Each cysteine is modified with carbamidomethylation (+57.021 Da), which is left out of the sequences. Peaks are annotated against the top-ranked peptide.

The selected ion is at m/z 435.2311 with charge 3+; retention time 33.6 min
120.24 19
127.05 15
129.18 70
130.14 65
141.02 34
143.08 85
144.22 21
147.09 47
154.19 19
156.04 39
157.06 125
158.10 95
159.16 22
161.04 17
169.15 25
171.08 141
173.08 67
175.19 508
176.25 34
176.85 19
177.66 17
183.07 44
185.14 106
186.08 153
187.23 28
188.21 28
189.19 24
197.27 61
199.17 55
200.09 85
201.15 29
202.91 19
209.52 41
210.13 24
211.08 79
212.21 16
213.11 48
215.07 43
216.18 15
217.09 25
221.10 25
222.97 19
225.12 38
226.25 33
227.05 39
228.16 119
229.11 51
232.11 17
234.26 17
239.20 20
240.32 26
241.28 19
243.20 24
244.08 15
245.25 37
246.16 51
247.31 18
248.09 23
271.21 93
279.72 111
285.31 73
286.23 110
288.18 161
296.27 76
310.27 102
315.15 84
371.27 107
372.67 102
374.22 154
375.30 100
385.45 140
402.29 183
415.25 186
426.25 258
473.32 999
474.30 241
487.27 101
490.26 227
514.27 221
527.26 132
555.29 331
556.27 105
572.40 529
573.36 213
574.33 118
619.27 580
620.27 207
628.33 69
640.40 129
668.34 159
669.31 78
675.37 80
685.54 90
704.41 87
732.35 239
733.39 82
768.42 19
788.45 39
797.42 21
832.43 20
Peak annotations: 175.19 -> y1 | 288.18 -> y2 | 402.29 -> y3 | 473.32 -> y4 | 572.40 -> y5 | 685.54 -> y6 | 228.16 -> b2 | 490.26 -> b4 | 619.27 -> b5 | 310.27 -> b5^2 | 732.35 -> b6 | 271.21 -> y2-NH3 | 210.13 -> b2-H2O | 200.09 -> a2 | 474.30 -> y4 iso1 | 573.36 -> y5 iso1 | 620.27 -> b5 iso1 | 733.39 -> b6 iso1
ID: ARM(ox)DELVANLR [confident]
Modified residues: oxidation on M3 | Molecular formula: C53H94N18O18S | Monoisotopic mass: 1302.6714 Da | Error: +0.0 ppm | Matched intensity: 46% | Bonds covered: 8 of 10 | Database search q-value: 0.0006 | From protein: PgPepO oligopeptidase Metallo peptidase MEROPS family M13 (MSMEI_0227, I7FCS2) | Location: 361-371 | Taxon: Mycolicibacterium smegmatis | Order not shown by the fragments: A1-R2, M3-D4

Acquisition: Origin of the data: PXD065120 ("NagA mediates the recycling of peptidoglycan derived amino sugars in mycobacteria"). This sample is of Mycolicibacterium smegmatis origin. Conditions of this sample: material: whole cells; medium: Middlebrook 7H9; time: mid-exponential phase (OD600 0.8); genotype: nagA deletion mutant. The protein sample was treated with trypsin for digestion. Spectra were acquired on Orbitrap Fusion. Low-resolution MS/MS; allow 0.5 m/z on fragment masses.